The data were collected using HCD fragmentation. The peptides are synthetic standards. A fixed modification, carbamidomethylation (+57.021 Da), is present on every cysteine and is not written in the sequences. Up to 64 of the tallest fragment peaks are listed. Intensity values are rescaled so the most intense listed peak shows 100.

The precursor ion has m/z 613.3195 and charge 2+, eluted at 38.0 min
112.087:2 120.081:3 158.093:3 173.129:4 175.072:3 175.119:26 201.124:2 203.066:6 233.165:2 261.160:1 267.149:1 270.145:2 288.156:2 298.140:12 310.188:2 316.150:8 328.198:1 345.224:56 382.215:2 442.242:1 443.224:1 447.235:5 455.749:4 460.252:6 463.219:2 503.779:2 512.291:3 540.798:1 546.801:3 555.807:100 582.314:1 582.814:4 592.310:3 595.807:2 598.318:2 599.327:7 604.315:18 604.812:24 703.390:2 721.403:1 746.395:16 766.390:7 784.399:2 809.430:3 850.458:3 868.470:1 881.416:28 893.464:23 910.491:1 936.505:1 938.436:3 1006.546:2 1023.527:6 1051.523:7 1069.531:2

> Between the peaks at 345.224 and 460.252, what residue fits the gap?
The gap amounts to 115.028; the matching residue is aspartate (D) at residue mass 115.027.

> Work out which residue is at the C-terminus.
Arginine (R)

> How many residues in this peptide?
Residue count: 10.

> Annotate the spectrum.
175.119	y1
345.224	y3
460.252	y4
382.215	y6++
910.491	y7
455.749	y7++
512.291	y8++
555.807	y9++
203.066	b2
316.150	b3
463.219	b4
766.390	b6
881.416	b7
938.436	b8
1051.523	b9
158.093	y1-NH3
328.198	y3-NH3
442.242	y4-H2O
443.224	y4-NH3
599.327	y5-NH3
746.395	y6-NH3
893.464	y7-NH3
447.235	y7-NH3++
1006.546	y8-NH3
503.779	y8-NH3++
546.801	y9-H2O++
298.140	b3-H2O
175.072	a2
288.156	a3
1023.527	a9
604.315	parent-H2O++
604.812	parent-NH3++
173.129	internal SI-CO
201.124	internal SI
233.165	internal IF-CO
261.160	internal IF
112.087	imm R-NH3
120.081	imm F

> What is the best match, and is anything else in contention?
* DSIFFRDGIR, 99%

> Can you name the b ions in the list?
b2, b3, b4, b6, b7, b8 and b9.

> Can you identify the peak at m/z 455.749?
m/z 455.749: y7++, the last 7 residues (FFRDGIR), charge 2+.